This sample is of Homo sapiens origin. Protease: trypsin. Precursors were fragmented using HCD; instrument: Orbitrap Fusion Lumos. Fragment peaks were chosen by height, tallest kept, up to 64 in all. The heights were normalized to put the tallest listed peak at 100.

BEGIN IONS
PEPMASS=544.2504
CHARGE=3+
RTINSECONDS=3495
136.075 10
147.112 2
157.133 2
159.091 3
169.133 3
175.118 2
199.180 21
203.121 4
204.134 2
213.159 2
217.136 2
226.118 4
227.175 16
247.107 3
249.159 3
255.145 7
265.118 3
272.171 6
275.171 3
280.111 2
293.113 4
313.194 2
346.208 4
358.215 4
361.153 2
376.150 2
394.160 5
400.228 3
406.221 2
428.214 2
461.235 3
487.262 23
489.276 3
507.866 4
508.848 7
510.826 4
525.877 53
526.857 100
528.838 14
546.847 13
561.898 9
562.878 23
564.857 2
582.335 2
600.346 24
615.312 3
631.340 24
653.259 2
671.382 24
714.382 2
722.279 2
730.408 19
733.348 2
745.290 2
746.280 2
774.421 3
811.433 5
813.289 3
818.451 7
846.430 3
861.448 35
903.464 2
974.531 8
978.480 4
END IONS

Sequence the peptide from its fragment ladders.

The neutral mass is 1629.729 Da for the 3+ precursor at m/z 544.2504.

y ladder, starting at 19.018 for water plus a proton, read from the C-terminus:
y1 175.118: +156.100 = R
y2 272.171: +97.053 = P
y3 400.228: +128.057 = Q
y4 487.262: +87.034 = S
y5 600.346: +113.084 = L/I
y6 671.382: +71.036 = A
y7 818.451: +147.069 = F
y8 978.480: +160.029 = C(+57.02)
Remainder from the last y ion to MH+: 652.26 = an open gap

Start at 1.007 (a proton) and follow the b series from the N-terminus:
b2 293.113: +292.106 = a gap (could be E + Y, in either order)
b3 394.160: +101.047 = T
b5 653.259: +259.099 = a gap (could be C(+57.02) + V, or M + Q, in either order)
b6 813.289: +160.030 = C(+57.02)

Reading, N- to C-terminus: [gap 292.106]T[gap 259.099]C(cam)FALSQPR (unresolved stretches are given as masses). Each L may be isoleucine.

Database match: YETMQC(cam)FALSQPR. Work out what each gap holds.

292.106: YE, 292.106 by calculation
259.099: MQ, 259.099 by calculation
The peptide's calculated mass is 1629.728 Da.

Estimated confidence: 99%
What each peak is: 136.075 = Imm-Y, 175.118 = y1, 255.145 = y2-NH3, 265.118 = a2, 272.171 = y2, 293.113 = b2, 361.153 = internal-TMQ, 376.150 = b3-H2O, 394.160 = b3, 400.228 = y3, 487.262 = y4, 582.335 = y5-H2O, 600.346 = y5, 653.259 = b5, 671.382 = y6, 813.289 = b6, 818.451 = y7, 978.480 = y8